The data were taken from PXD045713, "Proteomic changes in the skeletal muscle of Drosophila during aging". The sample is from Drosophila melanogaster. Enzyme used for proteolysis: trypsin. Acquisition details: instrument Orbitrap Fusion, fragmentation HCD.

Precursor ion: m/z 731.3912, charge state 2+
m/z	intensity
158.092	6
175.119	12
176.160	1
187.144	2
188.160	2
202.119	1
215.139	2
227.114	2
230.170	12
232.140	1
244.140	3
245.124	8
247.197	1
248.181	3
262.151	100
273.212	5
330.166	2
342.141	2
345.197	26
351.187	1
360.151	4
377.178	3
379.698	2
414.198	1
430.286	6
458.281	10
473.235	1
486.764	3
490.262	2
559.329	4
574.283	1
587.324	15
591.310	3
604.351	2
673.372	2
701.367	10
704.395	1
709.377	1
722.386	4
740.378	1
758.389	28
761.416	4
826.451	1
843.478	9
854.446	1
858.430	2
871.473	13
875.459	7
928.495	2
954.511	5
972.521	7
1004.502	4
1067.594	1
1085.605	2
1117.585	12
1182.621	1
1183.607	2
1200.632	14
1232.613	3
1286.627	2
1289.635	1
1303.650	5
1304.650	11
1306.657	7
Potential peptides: {"(+229.16)-DLENGITLDSR": "confident"}
PTMs: a TMT 6/10/11-plex tag on the N-terminus
Formula: C58[13C]4H105N16[15N]O23
Theoretical neutral mass: 1460.7674 Da
Mass error: +0.3 ppm
Source protein: IP16508p (Dmel\CG10799, A1Z9B5)
Protein positions: 131-141
Precursor neutral mass: 1460.768 Da
Fragment assignments:
  158.092 y1-17
  175.119 y1
  187.144 internal IT-28
  215.139 internal IT
  230.170 whole tag
  244.140 y2-18
  245.124 y2-17
  262.151 y2
  330.166 internal TLD
  345.197 b1
  360.151 y3-17
  377.178 y3
  414.198 internal LENG
  430.286 a2
  458.281 b2
  473.235 y4-17
  490.262 y4
  559.329 a3
  574.283 y5-17
  587.324 b3
  591.310 y5
  673.372 a4
  701.367 b4
  704.395 y6
  722.386 precursor-18^2
  740.378 b5-18
  758.389 b5
  761.416 y7
  843.478 a6
  854.446 b6-17
  858.430 y8-17
  871.473 b6
  875.459 y8
  954.511 b7-18
  972.521 b7
  1004.502 y9
  1067.594 b8-18
  1085.605 b8
  1117.585 y10
  1182.621 b9-18
  1183.607 b9-17
  1200.632 b9